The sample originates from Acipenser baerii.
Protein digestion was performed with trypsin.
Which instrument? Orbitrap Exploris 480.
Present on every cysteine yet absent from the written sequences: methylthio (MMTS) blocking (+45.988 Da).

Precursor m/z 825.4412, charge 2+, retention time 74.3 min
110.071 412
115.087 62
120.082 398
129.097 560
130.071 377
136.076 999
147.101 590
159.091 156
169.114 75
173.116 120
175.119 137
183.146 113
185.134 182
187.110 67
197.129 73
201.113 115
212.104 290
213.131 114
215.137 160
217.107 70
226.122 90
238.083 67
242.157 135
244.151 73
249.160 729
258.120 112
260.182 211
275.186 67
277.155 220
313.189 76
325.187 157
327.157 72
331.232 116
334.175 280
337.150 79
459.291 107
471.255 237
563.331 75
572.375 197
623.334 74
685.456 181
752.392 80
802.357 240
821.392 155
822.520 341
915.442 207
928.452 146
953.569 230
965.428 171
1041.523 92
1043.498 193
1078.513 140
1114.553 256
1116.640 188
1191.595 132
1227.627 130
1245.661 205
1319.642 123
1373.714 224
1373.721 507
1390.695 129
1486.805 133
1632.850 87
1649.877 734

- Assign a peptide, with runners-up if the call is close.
  YLGAEYMHIIQALK
Confidence in the match: secure

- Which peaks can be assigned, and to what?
  331.23  y3
459.29  y4
572.38  y5
685.46  y6
822.52  y7
953.57  y8
1116.64  y9
1245.66  y10
623.33  y10++
1373.72  y12
1486.81  y13
277.16  b2
334.18  b3
965.43  b8
1078.51  b9
1191.60  b10
1319.64  b11
1390.70  b12
752.39  b13++
249.16  a2
1649.88  p
313.19  int(IQA)
110.07  Imm-H
136.08  Imm-Y

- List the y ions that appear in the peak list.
  y3, y4, y5, y6, y7, y8, y9, y10, y12 and y13.

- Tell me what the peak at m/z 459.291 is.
  At m/z 459.291 the ion is y4, which denotes the last 4 residues (QALK), charge 1+.